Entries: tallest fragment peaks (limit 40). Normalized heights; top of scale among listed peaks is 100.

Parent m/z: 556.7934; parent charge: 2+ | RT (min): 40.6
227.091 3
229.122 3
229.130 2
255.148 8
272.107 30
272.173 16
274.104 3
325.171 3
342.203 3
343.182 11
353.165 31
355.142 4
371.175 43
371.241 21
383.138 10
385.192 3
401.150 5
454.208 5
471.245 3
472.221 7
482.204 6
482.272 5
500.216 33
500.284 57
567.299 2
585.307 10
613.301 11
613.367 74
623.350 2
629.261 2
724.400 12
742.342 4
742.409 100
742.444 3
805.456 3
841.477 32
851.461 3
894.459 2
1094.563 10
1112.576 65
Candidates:
1. C[Pyro-carbamidomethyl]KVEIEVPR (medium, 75%)
Measured neutral mass: 1111.572 Da
Peak assignments: 255.148 is y2-NH3, 272.107 is b2, 272.173 is y2, 342.203 is int VEI, 343.182 is a3, 353.165 is b3-H2O, 371.175 is b3, 371.241 is y3, 471.245 is int VEIE, 472.221 is a4, 482.204 is b4-H2O, 482.272 is y4-H2O, 500.216 is b4, 500.284 is y4, 585.307 is a5, 613.301 is b5, 613.367 is y5, 724.400 is y6-H2O, 742.342 is b6, 742.409 is y6, 841.477 is y7, 1112.576 is precursor

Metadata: The digesting enzyme was trypsin. The experiment used timsTOF Pro as its mass spectrometer.